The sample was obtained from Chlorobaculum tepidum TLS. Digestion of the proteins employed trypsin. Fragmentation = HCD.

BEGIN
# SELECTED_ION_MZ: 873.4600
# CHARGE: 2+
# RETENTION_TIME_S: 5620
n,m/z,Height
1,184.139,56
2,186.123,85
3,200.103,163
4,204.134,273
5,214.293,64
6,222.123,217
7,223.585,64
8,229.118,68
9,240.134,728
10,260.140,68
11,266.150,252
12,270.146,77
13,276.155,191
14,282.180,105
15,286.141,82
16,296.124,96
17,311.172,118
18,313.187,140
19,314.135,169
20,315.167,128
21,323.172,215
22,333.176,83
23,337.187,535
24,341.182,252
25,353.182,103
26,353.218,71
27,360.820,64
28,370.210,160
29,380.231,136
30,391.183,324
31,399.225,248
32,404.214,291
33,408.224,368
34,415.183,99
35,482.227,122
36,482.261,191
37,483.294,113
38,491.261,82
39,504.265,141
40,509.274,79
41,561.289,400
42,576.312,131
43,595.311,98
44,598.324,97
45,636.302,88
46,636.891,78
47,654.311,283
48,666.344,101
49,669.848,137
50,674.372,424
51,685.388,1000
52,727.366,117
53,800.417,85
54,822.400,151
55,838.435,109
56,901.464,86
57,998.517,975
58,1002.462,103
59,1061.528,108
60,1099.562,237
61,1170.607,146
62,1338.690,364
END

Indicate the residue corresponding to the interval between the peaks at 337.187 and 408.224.
The distance between the peaks is 71.037, which fits the residue mass of alanine (A), 71.037.

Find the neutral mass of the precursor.
Applying (m/z − 1.00728) × 2 yields 1744.905 Da.

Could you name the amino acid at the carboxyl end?
It is lysine (K).

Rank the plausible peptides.
* APAPAPAATPTDPALAEGK	secure, 99%

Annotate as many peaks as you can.
y7 at 685.388, y10 at 998.517, b3 at 240.134, b4 at 337.187, b5 at 408.224, y14 at 1338.690, y4 at 404.214, y2 at 204.134, int PAAT at 341.182, int PAP at 266.150, y11 at 1099.562, b3-H2O at 222.123, int PALAE at 482.261, int PTD at 314.135, y12 at 1170.607, y14^2 at 669.848, a5 at 380.231, b7 at 576.312, y3-H2O at 315.167, int PTDPA at 482.227, int APAA at 311.172, b12 at 1061.528, int PAL at 282.180, int TPTD at 415.183, int PTDPAL at 595.311, int PTD-H2O at 296.124, y9 at 901.464, y2-H2O at 186.123, y8 at 800.417, y3 at 333.176, int PAPAAT at 509.274, int ATP at 270.146, int PALA at 353.218

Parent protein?
Cytochrome c-555, membrane-bound (CT0073, Q8KG95), residues 50 to 68.